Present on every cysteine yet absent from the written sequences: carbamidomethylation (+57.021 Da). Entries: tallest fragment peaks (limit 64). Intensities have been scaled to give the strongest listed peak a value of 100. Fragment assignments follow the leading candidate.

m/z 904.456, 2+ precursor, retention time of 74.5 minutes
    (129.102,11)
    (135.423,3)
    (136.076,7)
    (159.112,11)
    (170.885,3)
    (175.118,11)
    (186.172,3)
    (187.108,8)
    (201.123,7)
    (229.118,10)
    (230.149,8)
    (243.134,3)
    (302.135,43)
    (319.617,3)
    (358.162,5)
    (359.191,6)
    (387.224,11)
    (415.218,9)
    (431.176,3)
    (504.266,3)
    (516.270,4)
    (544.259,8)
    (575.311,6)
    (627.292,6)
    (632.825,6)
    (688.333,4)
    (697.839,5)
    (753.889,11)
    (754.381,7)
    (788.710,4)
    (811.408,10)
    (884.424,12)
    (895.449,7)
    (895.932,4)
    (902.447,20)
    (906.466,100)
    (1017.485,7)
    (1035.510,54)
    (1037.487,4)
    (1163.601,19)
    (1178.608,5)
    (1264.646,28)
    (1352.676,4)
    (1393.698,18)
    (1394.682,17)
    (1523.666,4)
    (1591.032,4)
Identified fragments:
- 175.118: y1
- 575.311: y5
- 906.466: y8
- 1035.510: y9
- 1163.601: y10
- 1264.646: y11
- 632.825: y11^2
- 1393.698: y12
- 753.889: y13^2
- 811.408: y14^2
- 187.108: b2
- 302.135: b3
- 415.218: b4
- 544.259: b5
- 902.447: b8
- 1017.485: y9-H2O
- 688.333: y12-H2O^2
- 627.292: b6-H2O
- 884.424: b8-H2O
- 159.112: a2
- 387.224: a4
- 895.449: prec-H2O^2
- 895.932: prec-NH3^2
- 201.123: internal-SI
- 229.118: internal-DI
- 230.149: internal-TK
- 243.134: internal-IE
- 358.162: internal-DIE
- 359.191: internal-ETK
First choice: SVDIETKEPFSASIER, 99%
Formula: C78H126N20O29; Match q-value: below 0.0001; From protein: Chorismate synthase (aroC, A0ABM5LY20); Species: Bacillus atrophaeus; Neutral mass: 1806.897 Da

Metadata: Sampled organism(s): Bacillus atrophaeus ATCC 9372. Sample conditions: strain: ATCC 9372; material: spores; extract: SDS-PAGE single band, trypsin digest. The protein sample was treated with trypsin for digestion. The spectra were recorded on Q Exactive HF.